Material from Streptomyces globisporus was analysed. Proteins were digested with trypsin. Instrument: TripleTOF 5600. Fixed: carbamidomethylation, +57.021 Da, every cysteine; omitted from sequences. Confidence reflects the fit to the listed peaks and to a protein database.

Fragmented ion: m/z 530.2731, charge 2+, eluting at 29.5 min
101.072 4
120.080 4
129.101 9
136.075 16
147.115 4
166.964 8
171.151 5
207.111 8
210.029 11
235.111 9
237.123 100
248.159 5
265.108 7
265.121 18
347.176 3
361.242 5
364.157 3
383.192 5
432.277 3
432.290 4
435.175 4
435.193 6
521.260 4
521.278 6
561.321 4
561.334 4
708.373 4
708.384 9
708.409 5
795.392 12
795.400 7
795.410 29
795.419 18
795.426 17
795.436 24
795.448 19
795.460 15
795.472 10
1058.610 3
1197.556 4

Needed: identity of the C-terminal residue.
Lysine, written K.

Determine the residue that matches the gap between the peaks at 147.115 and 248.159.
The difference is 101.044, which corresponds to threonine (T), residue mass 101.048.

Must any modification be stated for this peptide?
No, none.

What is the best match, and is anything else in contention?
TYSFEALTK
Probability: 0.99

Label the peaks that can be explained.
120.080 -> immonium F; 129.101 -> y1-H2O; 136.075 -> immonium Y; 147.115 -> y1; 237.123 -> a2; 248.159 -> y2; 265.121 -> b2; 361.242 -> y3; 432.277 -> y4; 521.260 -> precursor-H2O^2+; 561.321 -> y5; 708.384 -> y6; 795.426 -> y7

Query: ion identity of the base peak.
Peak m/z 237.123 -> a2: the first 2 residues (TY), charge 1+, minus CO.

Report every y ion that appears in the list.
y1, y2, y3, y4, y5, y6 and y7.

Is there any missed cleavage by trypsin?
Missed sites: 0.

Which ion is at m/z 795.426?
The identity of the m/z 795.426 peak is y7: the last 7 residues (SFEALTK), charge 1+.